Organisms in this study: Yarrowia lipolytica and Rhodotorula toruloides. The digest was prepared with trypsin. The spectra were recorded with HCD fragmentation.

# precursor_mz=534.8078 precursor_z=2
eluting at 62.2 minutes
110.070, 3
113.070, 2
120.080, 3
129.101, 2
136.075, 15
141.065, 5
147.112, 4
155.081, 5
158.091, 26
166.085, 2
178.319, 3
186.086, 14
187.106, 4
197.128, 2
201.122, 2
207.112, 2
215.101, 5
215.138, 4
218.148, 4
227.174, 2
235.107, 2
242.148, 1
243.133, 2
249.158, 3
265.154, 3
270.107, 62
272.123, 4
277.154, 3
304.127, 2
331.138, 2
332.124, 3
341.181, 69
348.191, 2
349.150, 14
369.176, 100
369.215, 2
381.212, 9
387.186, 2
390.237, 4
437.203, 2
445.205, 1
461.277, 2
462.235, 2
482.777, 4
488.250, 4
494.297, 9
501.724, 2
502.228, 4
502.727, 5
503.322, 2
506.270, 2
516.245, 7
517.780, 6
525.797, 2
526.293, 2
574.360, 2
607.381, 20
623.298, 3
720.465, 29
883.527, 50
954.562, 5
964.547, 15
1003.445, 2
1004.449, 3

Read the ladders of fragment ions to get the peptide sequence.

The 2+ precursor ion, m/z 534.8078, has neutral mass 1067.601 Da.

Beginning at water plus a proton (19.018), read the y ions from the C-terminus:
y1 147.112: +128.094 = K
y2 218.148: +71.036 = A
y3 381.212: +163.064 = Y
y4 494.297: +113.085 = L/I
y5 607.381: +113.084 = L/I
y6 720.465: +113.084 = L/I
y7 883.527: +163.062 = Y
y8 954.562: +71.035 = A
How far from the last y ion to MH+? 114.05 = N

b series, N-terminal end first, starting from the mass of a proton (1.007):
b2 186.086: +185.079 = a gap consistent with A + N, or G + Q
b3 349.150: +163.064 = Y
b4 462.235: +113.085 = L/I

Answer: the peptide is NAYLLLYAK, with calculated mass 1067.602 Da. The mass differences alone cannot distinguish L from I.

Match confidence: 99%
Ion assignments:
147.112  y1
218.148  y2
381.212  y3
494.297  y4
607.381  y5
720.465  y6
883.527  y7
954.562  y8
186.086  b2
349.150  b3
462.235  b4
129.101  y1-H2O
201.122  y2-NH3
331.138  b3-H2O
332.124  b3-NH3
445.205  b4-NH3
158.091  a2
525.797  precursor-H2O++
526.293  precursor-NH3++
348.191  AYL internal
390.237  YLL internal
461.277  AYLL internal
503.322  YLLL internal
136.075  immonium Y